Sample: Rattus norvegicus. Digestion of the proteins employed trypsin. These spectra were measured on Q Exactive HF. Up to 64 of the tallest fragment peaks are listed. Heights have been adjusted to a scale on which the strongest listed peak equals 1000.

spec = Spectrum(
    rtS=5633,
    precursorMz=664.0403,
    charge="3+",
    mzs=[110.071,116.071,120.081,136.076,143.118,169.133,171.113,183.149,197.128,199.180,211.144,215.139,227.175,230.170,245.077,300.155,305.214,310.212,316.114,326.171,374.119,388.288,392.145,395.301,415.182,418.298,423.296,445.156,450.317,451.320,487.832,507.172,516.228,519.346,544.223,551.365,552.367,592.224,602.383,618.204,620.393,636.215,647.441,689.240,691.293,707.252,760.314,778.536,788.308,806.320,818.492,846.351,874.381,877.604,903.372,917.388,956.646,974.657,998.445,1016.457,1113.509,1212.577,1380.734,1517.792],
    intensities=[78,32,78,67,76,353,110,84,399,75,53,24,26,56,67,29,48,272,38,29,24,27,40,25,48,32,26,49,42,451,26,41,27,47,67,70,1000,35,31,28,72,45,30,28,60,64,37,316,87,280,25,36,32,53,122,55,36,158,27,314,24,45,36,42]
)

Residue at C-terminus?
K = lysine.

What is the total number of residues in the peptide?
15 residues.

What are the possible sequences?
1. VAEDEFDPIPVLITK(tmtpro)	0.99

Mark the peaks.
y2 552.367; y1 451.320; internal-PV 197.128; internal-PV-CO 169.133; y4 778.536; b9 1016.457; b7 806.320; internal-IPV 310.212; y6 974.657; b8 903.372; b2 171.113; b7-H2O 788.308; internal-PI-CO 183.149; imm. F 120.081; a2 143.118; internal-LI-CO 199.180; b5 544.223; internal-ED 245.077; b6 691.293; y5 877.604; internal-PI 211.144; internal-AEDE 445.156; b4 415.182; whole tag 305.214; b11 1212.577; internal-DEFD 507.172; internal-DEF 392.145; internal-AED 316.114; y6-H2O 956.646; y3-H2O 647.441; b3 300.155; internal-DPI 326.171; b9-H2O 998.445; a5 516.228; internal-LI 227.175; y6++ 487.832; internal-IPVL 423.296; internal-EDE 374.119; internal-IT 215.139; b10 1113.509